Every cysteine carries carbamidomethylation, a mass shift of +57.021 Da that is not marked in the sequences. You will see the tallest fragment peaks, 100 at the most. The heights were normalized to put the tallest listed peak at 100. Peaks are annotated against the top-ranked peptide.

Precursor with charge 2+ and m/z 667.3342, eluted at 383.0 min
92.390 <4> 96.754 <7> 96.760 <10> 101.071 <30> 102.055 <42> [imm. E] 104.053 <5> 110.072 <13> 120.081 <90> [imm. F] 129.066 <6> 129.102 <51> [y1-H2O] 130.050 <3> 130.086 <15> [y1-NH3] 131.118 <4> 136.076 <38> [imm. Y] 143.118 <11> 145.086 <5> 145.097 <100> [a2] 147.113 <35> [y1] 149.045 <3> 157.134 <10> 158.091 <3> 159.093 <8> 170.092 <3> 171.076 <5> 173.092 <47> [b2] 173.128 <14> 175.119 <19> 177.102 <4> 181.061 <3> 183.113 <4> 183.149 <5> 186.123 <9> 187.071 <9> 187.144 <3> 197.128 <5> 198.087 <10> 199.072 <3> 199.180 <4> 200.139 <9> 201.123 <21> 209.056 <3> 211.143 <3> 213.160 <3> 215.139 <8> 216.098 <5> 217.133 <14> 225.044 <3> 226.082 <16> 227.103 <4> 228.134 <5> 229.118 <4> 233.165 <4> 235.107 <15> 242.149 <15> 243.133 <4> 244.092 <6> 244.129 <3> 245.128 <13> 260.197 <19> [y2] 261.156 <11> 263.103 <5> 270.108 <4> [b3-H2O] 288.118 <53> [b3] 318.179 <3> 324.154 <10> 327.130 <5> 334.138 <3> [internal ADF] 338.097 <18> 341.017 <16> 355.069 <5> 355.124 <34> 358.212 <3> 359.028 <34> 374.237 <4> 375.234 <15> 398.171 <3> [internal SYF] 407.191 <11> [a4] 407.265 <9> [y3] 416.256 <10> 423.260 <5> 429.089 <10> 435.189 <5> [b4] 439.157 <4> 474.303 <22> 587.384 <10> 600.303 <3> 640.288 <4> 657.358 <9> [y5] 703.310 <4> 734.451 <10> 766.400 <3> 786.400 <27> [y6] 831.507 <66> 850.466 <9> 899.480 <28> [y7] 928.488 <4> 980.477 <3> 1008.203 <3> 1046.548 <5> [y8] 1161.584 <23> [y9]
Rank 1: TADFIESYFLK [0.99]
Mods: none; Elemental formula: C64H92N12O19; Share of listed intensity explained: 47%; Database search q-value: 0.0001; Neutral mass: 1332.654 Da; Order not fixed by the main ion series: T1-A2, S7-Y8

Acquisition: Source organism: Trichoplax sp. H2. The sample: material: whole animals. The peptides come from proteins digested with trypsin. Fragmentation: HCD; instrument: Q Exactive.